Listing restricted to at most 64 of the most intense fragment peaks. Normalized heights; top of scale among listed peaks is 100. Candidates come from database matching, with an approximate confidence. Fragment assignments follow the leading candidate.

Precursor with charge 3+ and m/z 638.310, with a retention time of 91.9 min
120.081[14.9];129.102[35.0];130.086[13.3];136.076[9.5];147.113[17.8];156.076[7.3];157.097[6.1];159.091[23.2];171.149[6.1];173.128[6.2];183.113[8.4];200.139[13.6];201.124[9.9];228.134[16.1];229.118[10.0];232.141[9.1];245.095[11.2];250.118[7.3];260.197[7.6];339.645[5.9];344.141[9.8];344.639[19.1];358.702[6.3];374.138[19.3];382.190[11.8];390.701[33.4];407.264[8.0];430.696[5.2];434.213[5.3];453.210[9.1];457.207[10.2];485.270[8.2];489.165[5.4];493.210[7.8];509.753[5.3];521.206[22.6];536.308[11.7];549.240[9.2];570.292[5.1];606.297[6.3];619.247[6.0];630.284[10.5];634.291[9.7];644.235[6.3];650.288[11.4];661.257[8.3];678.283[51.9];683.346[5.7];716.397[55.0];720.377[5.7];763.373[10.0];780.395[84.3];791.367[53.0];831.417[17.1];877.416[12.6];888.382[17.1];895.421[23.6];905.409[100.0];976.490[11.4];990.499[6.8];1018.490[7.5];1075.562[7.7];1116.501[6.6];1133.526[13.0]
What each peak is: 147.113 y1+ +K | 260.197 y2+ +I | 407.264 y3+ +F | 536.308 y4+ +E | 683.346 y5+ +M(+15.99) | 780.395 y6+ +P | 390.701 y6++ | 895.421 y7+ +D | 434.213 b3+ +NYR | 549.240 b4+ +D | 678.283 b5+ +E | 339.645 b5++ | 791.367 b6+ +L | 905.409 b7+ +N | 453.210 b7++ | 1018.490 b8+ +I | 509.753 b8++ | 1133.526 b9+ +D | 129.102 y1-H2O+ | 130.086 y1-NH3+ | 716.397 y6-CH4SO+ | 763.373 y6-NH3+ | 358.702 y6-CH4SO++ | 382.190 y6-NH3++ | 877.416 y7-H2O+ | 990.499 y8-H2O+ | 661.257 b5-NH3+ | 888.382 b7-NH3+ | 1116.501 b9-NH3+ | 250.118 a2+ | 650.288 a5+ | 200.139 internal LN-CO | 201.124 internal ID-CO | 228.134 internal LN | 229.118 internal ID | 245.095 internal PM(+15.99) | 374.138 internal PM(+15.99)E | 489.165 internal DPM(+15.99)E | 521.206 internal PM(+15.99)EF | 634.291 internal PM(+15.99)EFI | 120.081 Imm-F | 136.076 Imm-Y
Plausible peptides:
* NYRDELNIDPM(+15.99)EFIK, confident
PTMs: oxidation on M11 | Cleavages seen: 12 of 14 | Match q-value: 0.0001 | Residues the ladder does not order: N1-R3

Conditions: Organism(s): Marchantia polymorpha. Cleavage enzyme: trypsin. Instrument: Orbitrap Exploris 480; fragmentation: HCD.